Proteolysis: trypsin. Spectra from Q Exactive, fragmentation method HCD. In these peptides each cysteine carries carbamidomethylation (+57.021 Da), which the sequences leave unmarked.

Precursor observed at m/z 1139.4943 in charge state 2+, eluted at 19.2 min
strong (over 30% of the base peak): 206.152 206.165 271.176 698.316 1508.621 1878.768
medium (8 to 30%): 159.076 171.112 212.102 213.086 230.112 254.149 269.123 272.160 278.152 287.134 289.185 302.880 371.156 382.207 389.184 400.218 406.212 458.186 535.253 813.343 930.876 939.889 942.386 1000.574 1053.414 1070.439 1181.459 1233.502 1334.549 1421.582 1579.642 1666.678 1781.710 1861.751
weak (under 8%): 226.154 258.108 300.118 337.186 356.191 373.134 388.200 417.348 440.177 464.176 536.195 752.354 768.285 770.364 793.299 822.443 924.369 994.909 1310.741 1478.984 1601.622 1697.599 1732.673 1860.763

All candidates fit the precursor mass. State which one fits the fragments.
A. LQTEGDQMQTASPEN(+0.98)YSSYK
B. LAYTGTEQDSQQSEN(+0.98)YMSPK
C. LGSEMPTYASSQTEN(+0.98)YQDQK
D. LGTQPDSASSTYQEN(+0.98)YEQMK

Candidate D.

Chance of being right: 99%
Marked peaks:
159.076 → int GT
171.112 → b2
212.102 → int TQ-H2O
213.086 → int PD
230.112 → int TQ
254.149 → b3-H2O
258.108 → int QE
269.123 → int GTQ-H2O
272.160 → b3
278.152 → y2
287.134 → int GTQ
300.118 → int PDS
371.156 → int PDSA
373.134 → int QEN(+0.98)
382.207 → b4-H2O
388.200 → y3-H2O
389.184 → y3-NH3
400.218 → b4
406.212 → y3
458.186 → int PDSAS
535.253 → y4
536.195 → int YQEN(+0.98)
698.316 → y5
752.354 → b8-H2O
770.364 → b8
813.343 → y6
924.369 → y7-H2O
930.876 → y16-H2O++
939.889 → y16++
942.386 → y7
994.909 → y17-H2O++
1053.414 → y8-NH3
1070.439 → y8
1233.502 → y9
1334.549 → y10
1421.582 → y11
1508.621 → y12
1579.642 → y13
1666.678 → y14
1781.710 → y15
1860.763 → y16-H2O
1861.751 → y16-NH3
1878.768 → y16